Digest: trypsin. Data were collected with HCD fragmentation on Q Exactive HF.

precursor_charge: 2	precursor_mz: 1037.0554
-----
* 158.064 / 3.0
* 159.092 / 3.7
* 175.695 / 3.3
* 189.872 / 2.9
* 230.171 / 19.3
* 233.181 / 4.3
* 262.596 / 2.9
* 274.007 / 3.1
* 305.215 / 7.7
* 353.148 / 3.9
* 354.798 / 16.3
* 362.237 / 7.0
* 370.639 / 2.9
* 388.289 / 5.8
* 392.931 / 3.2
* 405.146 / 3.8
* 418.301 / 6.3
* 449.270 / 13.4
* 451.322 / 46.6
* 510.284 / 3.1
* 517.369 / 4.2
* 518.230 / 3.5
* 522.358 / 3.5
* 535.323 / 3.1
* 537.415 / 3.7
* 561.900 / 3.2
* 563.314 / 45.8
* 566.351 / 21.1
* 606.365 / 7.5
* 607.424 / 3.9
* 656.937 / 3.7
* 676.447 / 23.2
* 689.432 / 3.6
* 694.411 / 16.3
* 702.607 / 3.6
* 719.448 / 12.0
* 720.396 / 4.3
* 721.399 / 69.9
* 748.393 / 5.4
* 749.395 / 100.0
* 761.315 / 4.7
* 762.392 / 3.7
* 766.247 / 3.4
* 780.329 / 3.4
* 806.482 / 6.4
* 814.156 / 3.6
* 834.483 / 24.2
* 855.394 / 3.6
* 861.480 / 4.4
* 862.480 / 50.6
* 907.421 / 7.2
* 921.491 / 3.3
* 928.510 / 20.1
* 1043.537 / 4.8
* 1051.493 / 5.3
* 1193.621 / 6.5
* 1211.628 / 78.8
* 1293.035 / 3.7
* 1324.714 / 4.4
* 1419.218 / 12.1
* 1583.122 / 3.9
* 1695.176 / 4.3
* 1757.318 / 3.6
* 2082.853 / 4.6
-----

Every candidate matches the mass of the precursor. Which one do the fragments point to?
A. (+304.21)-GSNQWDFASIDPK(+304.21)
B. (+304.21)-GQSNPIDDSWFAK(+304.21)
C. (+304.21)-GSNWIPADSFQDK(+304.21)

Result: C, (+304.21)-GSNWIPADSFQDK(+304.21). Match counts for b and y ions: 4 for A, 3 for B and 12 for C.

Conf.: 99%
Fragment assignments: {"y1": 451.322, "y2": 566.351, "y3": 694.411, "y5": 928.510, "y6": 1043.537, "y8": 1211.628, "y9": 1324.714, "b1": 362.237, "b2": 449.270, "b3": 563.314, "b4": 749.395, "b5": 862.480, "y8-H2O": 1193.621, "a3": 535.323, "a4": 721.399, "a5": 834.483, "internal PADSF": 518.230, "imm W": 159.092, "tag ion": 305.215}